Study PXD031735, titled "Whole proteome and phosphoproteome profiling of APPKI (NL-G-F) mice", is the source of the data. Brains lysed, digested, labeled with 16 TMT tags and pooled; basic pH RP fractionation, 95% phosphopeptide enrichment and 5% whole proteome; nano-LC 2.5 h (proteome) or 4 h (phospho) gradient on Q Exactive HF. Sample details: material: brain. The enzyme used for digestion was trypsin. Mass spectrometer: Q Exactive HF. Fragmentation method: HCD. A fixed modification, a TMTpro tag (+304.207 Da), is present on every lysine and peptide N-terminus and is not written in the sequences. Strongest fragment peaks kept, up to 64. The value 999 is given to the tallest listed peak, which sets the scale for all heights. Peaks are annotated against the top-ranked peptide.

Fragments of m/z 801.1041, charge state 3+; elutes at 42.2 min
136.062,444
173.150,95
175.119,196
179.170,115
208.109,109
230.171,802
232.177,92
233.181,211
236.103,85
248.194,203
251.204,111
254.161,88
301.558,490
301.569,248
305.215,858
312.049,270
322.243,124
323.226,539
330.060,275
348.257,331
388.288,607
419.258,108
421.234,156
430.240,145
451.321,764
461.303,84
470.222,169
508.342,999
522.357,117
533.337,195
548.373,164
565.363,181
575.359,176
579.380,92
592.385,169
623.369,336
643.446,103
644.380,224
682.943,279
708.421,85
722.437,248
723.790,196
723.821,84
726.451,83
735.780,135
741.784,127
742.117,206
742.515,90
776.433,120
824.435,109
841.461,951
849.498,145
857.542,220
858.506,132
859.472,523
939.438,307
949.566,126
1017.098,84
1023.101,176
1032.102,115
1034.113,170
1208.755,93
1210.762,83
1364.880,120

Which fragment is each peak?
451.321 [y(1)], 508.342 [y(2)], 623.369 [y(3)], 722.437 [y(4)], 1364.880 [y(7)], 682.943 [y(7)++], 419.258 [b(1)], 575.359 [b(2)], 644.380 [b(3)-H3PO4], 939.438 [b(5)-H3PO4], 470.222 [b(5)-H3PO4++], 643.446 [internal PIK], 742.515 [internal PIKV], 857.542 [internal PIKVD], 305.215 [tag ion]

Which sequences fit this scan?
- NRS(ph)NT(ph)PIKVDGK	high